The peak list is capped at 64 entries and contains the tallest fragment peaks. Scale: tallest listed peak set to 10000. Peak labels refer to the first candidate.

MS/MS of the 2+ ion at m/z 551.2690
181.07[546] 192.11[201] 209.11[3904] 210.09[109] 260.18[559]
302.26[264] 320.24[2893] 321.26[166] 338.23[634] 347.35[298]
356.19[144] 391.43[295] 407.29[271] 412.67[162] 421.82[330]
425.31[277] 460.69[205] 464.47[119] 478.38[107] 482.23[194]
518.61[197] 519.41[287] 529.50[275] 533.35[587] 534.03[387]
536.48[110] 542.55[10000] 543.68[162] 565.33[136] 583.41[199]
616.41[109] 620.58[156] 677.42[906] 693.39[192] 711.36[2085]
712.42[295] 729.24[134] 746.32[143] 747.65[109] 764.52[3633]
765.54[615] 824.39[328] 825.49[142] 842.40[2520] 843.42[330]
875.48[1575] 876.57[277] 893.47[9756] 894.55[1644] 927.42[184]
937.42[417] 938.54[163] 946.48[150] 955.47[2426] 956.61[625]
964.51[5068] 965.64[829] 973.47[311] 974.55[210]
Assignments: 260.18 [y2+ +LK]; 391.43 [y3+ +M]; 519.41 [y4+ +Q]; 677.42 [y6+ +GT]; 764.52 [y7+ +S]; 893.47 [y8+ +E]; 964.51 [y9+ +A]; 209.11 [b2+ +HA]; 338.23 [b3+ +E]; 425.31 [b4+ +S]; 482.23 [b5+ +G]; 711.36 [b7+ +TQ]; 842.40 [b8+ +M]; 955.47 [b9+ +L]; 875.48 [y8-H2O+]; 192.11 [b2-NH3+]; 320.24 [b3-H2O+]; 407.29 [b4-H2O+]; 824.39 [b8-H2O+]; 937.42 [b9-H2O+]; 181.07 [a2+]; 542.55 [precursor-H2O++]; 712.42 [b7+ 13C]; 765.54 [y7+ 13C]; 825.49 [b8-H2O+ 13C]; 843.42 [b8+ 13C]; 876.57 [y8-H2O+ 13C]; 894.55 [y8+ 13C]; 956.61 [b9+ 13C]; 965.64 [y9+ 13C]
Putative peptide: HAESGTQMLK
P(correct): 99%
Modifications: none | Molecular formula: C45H76N14O16S | Intensity explained: 90% | Species: Rhizobium johnstonii

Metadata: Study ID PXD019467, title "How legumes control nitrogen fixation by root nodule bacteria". Sample organism: Rhizobium johnstonii 3841. Recorded for this sample: strain: 3841; material: bacterial cells (nodule bacteroids mixed with free-living cells); mix: unlabelled pea nodule bacteroids vs 15N-labelled free-living cells (AMS with succinate). Proteins were subjected to digestion with trypsin. The fragmentation method was CID, and the measurements were made on LTQ Orbitrap. Expect fragment mass errors of up to 0.5 m/z.